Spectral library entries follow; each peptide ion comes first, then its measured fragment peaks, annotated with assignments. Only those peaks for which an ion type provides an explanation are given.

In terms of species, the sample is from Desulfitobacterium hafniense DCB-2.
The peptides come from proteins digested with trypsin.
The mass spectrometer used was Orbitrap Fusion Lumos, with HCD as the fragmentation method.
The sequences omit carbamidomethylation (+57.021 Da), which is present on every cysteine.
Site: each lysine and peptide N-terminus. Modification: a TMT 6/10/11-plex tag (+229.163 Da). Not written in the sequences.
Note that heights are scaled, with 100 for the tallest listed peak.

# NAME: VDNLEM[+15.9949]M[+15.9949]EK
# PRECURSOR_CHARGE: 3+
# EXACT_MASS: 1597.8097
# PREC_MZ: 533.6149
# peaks
{102.056, 11}(immonium E)  {230.172, 22}(intact tag)  {259.077, 7}(int. EM[+15.9949]-H2O)
{277.088, 6}(int. EM[+15.9949])  {294.684, 6}(y3-CH4SO 2+)  {295.081, 2}(int. M[+15.9949]M[+15.9949])
{301.246, 5}(a1)  {326.683, 4}(y3 2+)  {329.242, 9}(b1)
{368.203, 4}(y4-CH4SO 2+)  {376.279, 49}(y1)  {400.202, 3}(y4 2+)
{444.270, 36}(b2)  {487.312, 17}(y2-H2O)  {505.323, 44}(y2)
{530.319, 11}(a3)  {541.287, 3}(b3-NH3)  {558.314, 100}(b3)
{588.361, 28}(y3-CH4SO)  {643.403, 27}(a4)  {652.359, 14}(y3)
{671.399, 64}(b4)  {735.397, 11}(y4-CH4SO)  {772.447, 10}(a5)
{782.431, 6}(b5-H2O)  {799.395, 3}(y4)  {800.442, 45}(b5)
{883.481, 3}(b6-CH4SO)  {947.479, 3}(b6)
Estimated confidence: confident